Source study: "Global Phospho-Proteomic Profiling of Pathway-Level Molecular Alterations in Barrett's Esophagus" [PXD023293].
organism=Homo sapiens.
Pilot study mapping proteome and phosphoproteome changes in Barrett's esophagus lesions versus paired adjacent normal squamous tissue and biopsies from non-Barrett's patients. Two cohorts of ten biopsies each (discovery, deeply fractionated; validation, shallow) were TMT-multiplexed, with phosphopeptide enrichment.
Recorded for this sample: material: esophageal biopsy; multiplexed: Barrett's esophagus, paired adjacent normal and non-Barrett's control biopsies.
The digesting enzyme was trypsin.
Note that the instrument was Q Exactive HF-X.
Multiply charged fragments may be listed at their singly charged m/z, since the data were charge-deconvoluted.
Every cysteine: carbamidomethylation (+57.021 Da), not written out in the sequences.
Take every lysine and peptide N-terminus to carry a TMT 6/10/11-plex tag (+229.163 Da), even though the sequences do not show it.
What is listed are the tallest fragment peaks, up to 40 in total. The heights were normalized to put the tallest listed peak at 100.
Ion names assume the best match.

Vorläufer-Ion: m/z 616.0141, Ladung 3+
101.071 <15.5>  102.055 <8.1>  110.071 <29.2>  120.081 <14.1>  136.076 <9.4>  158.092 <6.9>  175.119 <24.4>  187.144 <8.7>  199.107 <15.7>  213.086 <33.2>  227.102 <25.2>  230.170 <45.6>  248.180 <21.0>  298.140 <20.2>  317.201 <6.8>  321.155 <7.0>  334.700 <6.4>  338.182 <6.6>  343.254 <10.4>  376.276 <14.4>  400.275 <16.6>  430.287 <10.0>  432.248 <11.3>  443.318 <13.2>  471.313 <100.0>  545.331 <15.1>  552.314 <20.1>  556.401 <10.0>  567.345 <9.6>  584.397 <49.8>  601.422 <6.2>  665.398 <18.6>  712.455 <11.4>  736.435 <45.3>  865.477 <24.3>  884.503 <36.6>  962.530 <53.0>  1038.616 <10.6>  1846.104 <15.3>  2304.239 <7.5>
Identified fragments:
101.071 immonium Q
102.055 immonium E
136.076 immonium Y
158.092 y1-NH3
175.119 y1
199.107 PE-CO internal
213.086 DP internal
227.102 PE internal
230.170 whole tag
298.140 PEA internal
321.155 y2-NH3
338.182 y2
343.254 b1
400.275 b2
443.318 a3
471.313 b3
552.314 y4
556.401 a4
584.397 b4
665.398 y5
712.455 b5
736.435 y6
865.477 y7
884.503 b7
962.530 y8
Putative IDs: {"LGALQGDPEALTLYR": "very strong"}
Mass error: +0.3 ppm
Intensity explained: 77%
Bonds covered: 12 of 14
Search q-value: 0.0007
Organism: Homo sapiens
Neutral mass: 1845.020 Da
Residues the ladder does not order: G6-D7, T12-L13